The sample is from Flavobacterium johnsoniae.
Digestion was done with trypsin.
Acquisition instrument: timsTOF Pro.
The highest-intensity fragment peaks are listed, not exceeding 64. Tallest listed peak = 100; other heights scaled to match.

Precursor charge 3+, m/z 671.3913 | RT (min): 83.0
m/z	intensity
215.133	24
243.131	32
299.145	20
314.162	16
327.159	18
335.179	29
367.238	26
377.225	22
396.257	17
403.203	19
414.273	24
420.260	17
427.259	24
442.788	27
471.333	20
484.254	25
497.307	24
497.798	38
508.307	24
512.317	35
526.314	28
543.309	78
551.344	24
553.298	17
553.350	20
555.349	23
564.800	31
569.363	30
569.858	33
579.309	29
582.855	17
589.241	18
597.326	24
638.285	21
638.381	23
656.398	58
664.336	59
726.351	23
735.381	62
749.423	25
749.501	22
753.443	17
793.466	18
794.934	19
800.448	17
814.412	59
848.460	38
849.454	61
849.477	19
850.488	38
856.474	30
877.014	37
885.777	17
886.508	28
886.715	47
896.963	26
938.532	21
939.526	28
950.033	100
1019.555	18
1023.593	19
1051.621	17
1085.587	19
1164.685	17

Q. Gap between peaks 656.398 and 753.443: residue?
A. Subtraction gives 97.045, which matches the residue mass of proline (P) (97.053).

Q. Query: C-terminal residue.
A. Lysine, i.e. K.

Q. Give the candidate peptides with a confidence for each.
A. IEALKTPLQGIIASLEGMK
Assignment confidence: firm

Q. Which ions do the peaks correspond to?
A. 950.033 [y18++], 735.381 [y7], 664.336 [y6], 656.398 [b6], 497.798 [b9++], 848.460 [y8], 877.014 [y17-NH3++], 243.131 [b2], 564.800 [y11-H2O++], 335.179 [y3], 526.314 [b10++], 414.273 [internal-ALKT], 427.259 [b4], 555.349 [b5], 638.381 [b6-H2O], 377.225 [b7++], 793.466 [y15++], 1051.621 [b10], 582.855 [b11++], 753.443 [b7], 1164.685 [b11]

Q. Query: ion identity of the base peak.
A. For m/z 950.033, the assignment is y18++: the last 18 residues (EALKTPLQGIIASLEGMK), charge 2+.

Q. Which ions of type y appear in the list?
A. y3, y6, y7, y8, y15 and y18.

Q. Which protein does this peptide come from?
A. Peptidase family S33 (Fjoh_0693, A5FM35), residues 171 to 189.